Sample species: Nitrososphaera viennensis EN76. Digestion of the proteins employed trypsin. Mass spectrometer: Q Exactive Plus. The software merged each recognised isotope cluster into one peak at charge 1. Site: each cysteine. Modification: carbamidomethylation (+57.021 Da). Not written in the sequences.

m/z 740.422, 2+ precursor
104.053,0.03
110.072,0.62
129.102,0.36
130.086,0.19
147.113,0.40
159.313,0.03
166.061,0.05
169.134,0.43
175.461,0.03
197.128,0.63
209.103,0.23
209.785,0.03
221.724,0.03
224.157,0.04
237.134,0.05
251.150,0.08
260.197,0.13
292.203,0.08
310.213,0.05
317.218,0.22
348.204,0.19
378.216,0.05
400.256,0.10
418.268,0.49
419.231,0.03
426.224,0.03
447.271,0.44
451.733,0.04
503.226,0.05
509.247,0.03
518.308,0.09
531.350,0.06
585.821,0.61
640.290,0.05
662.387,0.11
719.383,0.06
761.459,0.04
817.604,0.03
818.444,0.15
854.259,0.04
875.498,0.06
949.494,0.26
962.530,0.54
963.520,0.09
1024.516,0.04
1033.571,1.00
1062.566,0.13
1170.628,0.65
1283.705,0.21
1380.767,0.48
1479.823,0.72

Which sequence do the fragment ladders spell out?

The neutral mass calculated from the precursor m/z 740.422 and charge 2+ is 1478.829 Da.

y ions: C-terminus first, starting mass water plus a proton (19.018):
y1 147.113: +128.095 = K
y2 260.197: +113.084 = L/I
y3 317.218: +57.021 = G
y4 418.268: +101.050 = T
y5 531.350: +113.082 = L/I
y6 662.387: +131.037 = M
y7 761.459: +99.072 = V
y8 875.498: +114.039 = N
y9 962.530: +87.032 = S
y10 1033.571: +71.041 = A
y11 1170.628: +137.057 = H
y12 1283.705: +113.077 = L/I
y13 1380.767: +97.062 = P
MH+ exceeds the last y ion by 99.07, corresponding to V

With a proton (1.007) as the starting point, the b ladder from the N-terminus reads:
b2 197.128: +196.121 = a gap (could be P + V, in either order)
b3 310.213: +113.085 = L/I
b4 447.271: +137.058 = H
b5 518.308: +71.037 = A
b7 719.383: +201.075 = a gap (could be N + S, in either order)
b8 818.444: +99.061 = V
b9 949.494: +131.050 = M
b10 1062.566: +113.072 = L/I

Result: VPIHASNVMITGLK, 1478.828 Da (calculated). Caveat: nothing in these steps tells L from I.

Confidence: 99%
Interpreted peaks: 147.113 [y1 +K]; 260.197 [y2 +L]; 317.218 [y3 +G]; 418.268 [y4 +T]; 531.350 [y5 +I]; 662.387 [y6 +M]; 761.459 [y7 +V]; 875.498 [y8 +N]; 962.530 [y9 +S]; 1033.571 [y10 +A]; 1170.628 [y11 +H]; 585.821 [y11 2+]; 1283.705 [y12 +I]; 1380.767 [y13 +P]; 197.128 [b2 +VP]; 310.213 [b3 +I]; 447.271 [b4 +H]; 518.308 [b5 +A]; 719.383 [b7 +SN]; 818.444 [b8 +V]; 949.494 [b9 +M]; 1062.566 [b10 +I]; 129.102 [y1-H2O]; 130.086 [y1-NH3]; 400.256 [y4-H2O]; 292.203 [b3-H2O]; 169.134 [a2]; 209.103 [int HA]; 251.150 [int IH]; 348.204 [int PIH]; 104.053 [immonium M]; 110.072 [immonium H]